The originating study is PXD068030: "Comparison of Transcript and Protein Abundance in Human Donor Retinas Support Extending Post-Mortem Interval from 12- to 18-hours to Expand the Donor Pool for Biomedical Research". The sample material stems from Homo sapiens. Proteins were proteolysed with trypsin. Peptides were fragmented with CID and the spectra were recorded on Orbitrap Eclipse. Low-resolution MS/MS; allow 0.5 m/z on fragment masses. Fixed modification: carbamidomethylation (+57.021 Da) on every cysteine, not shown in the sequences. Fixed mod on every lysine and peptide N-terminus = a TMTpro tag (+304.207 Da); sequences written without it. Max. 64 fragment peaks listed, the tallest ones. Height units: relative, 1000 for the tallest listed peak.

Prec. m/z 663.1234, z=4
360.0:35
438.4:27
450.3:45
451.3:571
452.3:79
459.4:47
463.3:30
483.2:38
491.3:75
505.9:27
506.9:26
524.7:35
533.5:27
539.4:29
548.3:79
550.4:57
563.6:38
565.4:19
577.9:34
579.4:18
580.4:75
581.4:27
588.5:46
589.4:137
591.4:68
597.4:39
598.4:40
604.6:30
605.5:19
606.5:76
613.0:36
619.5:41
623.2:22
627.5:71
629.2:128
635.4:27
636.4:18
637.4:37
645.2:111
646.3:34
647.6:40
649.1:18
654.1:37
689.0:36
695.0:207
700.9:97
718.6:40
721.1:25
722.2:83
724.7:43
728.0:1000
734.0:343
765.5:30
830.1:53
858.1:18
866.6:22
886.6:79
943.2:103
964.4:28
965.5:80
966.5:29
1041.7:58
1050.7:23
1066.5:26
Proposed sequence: GQVEQANQELQELIQSVK
Assignment confidence: highly likely
Competing matches: n/a
Chemical formula: C102[13C]14H195N27[15N]4O38; Monoisotopic mass: 2648.4630 Da; Precursor mass error: +0.5 ppm; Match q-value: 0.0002; From protein: Laminin subunit beta-2 (LAMB2, P55268); Organism: Homo sapiens; Observed mass: 2648.464 Da
Matched peaks: 451.3 y1, 550.4 y2, 637.4 y3, 589.4 b3, 645.2 b9++, 943.2 b14++, 452.3 y1 13C